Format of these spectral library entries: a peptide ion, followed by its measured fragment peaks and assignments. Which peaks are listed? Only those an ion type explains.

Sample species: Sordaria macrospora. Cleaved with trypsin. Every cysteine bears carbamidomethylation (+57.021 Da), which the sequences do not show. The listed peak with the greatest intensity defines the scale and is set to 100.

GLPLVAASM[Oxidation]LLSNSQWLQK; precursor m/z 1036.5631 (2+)
1. Mz 147.112 Int 11 = y1
2. Mz 183.149 Int 32 = int(LP-CO)
3. Mz 211.144 Int 51 = int(LP)
4. Mz 258.144 Int 15 = y2-NH3
5. Mz 268.165 Int 39 = b3
6. Mz 275.171 Int 19 = y2
7. Mz 310.212 Int 51 = int(PLV)
8. Mz 381.247 Int 55 = b4
9. Mz 388.255 Int 27 = y3
10. Mz 480.314 Int 34 = b5
11. Mz 551.349 Int 13 = b6
12. Mz 574.330 Int 31 = y4
13. Mz 702.387 Int 12 = y5
14. Mz 789.429 Int 18 = y6
15. Mz 903.461 Int 26 = y7
16. Mz 969.521 Int 11 = b10
17. Mz 990.494 Int 100 = y8
18. Mz 1103.574 Int 33 = y9
19. Mz 1450.722 Int 34 = y12
20. Mz 1451.725 Int 42 = y12 isotope
Assignment confidence: confident